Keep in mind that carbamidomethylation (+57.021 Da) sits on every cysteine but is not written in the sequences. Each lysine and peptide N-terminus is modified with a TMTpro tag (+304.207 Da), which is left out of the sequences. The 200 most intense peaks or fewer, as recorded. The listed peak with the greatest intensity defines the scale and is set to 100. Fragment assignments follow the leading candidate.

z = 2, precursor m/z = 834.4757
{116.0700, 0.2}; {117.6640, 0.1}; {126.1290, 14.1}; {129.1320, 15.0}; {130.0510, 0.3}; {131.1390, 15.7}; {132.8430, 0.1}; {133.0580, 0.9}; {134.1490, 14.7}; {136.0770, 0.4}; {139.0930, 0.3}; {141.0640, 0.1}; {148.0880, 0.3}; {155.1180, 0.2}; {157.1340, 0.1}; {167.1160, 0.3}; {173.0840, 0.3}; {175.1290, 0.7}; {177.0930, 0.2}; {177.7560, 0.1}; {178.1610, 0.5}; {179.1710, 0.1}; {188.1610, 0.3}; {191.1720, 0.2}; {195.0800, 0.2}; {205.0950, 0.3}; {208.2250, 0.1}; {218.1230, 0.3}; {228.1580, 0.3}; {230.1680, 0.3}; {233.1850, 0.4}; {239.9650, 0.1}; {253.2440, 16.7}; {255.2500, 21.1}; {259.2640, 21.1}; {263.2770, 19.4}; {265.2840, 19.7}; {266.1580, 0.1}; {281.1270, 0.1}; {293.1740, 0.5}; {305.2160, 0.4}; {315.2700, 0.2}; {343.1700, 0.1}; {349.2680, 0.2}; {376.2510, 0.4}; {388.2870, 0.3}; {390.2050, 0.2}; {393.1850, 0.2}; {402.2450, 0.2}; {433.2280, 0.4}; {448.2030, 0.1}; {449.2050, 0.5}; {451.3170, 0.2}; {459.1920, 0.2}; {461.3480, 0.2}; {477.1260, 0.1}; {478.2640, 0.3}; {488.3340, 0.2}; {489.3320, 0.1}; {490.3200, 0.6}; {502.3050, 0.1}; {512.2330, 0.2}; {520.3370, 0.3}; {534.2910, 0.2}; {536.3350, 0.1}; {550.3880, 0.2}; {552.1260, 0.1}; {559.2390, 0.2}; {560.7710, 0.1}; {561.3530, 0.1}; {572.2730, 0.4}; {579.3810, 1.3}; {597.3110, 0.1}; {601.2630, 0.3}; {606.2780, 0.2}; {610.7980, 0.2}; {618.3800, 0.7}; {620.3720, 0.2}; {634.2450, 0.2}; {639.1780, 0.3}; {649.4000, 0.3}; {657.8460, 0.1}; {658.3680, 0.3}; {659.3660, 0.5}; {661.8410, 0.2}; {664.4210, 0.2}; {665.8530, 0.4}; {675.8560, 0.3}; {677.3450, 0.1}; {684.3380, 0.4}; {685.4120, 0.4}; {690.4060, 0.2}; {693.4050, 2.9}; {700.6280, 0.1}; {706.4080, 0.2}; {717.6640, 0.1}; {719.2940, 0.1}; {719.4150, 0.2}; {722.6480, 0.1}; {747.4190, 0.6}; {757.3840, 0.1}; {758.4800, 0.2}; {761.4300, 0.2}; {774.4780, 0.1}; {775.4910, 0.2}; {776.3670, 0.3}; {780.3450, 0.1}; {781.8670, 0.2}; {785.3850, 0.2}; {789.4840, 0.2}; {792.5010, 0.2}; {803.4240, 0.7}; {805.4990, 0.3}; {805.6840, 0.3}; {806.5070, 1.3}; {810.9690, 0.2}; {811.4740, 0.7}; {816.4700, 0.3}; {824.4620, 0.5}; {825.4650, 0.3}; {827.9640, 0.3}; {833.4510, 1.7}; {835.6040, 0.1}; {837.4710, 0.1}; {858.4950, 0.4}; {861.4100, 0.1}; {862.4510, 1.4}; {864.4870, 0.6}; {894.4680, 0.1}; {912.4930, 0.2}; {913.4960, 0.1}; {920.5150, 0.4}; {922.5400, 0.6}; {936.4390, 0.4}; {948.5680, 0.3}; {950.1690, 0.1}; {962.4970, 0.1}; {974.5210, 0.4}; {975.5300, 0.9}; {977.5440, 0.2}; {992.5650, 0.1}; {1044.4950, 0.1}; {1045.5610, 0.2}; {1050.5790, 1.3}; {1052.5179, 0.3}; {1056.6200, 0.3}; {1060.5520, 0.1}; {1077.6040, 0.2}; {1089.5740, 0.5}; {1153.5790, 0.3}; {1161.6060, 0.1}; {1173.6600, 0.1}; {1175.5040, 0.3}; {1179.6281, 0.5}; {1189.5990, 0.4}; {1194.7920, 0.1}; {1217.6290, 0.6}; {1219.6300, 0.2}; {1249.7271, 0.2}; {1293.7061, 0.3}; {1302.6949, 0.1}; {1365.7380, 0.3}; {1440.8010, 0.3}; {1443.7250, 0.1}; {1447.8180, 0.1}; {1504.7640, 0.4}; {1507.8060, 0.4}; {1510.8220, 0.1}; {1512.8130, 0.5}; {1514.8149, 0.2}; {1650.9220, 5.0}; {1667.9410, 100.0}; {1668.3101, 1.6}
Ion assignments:
  126.13 reporter ion
  129.13 reporter ion
  131.14 reporter ion
  134.15 reporter ion
  305.22 cleaved tag
  376.25 b1
  451.32 y1
  461.35 a2
  579.38 y2
  618.38 b3
  747.42 b4
  789.48 y4-NH3
  806.51 y4
  862.45 b5
  975.53 b6
  1050.58 y6
  1089.57 b7
  1161.61 y7-H2O
  1179.63 y7
  1217.63 b8
  1667.94 parent
Top hit: ALEEDLNQK
Reliability: probable
Alternative assignments: none in contention
Chemical formula: C60[13C]14H124N14[15N]4O24
Error: -1.1 ppm
Intensity explained: 54%
Order not fixed by the main ion series: none

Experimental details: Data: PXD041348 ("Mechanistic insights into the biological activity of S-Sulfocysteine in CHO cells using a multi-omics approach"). The sample analysed here came from Cricetulus griseus. Protein cleavage by trypsin. Tandem mass spectra were obtained on timsTOF Pro.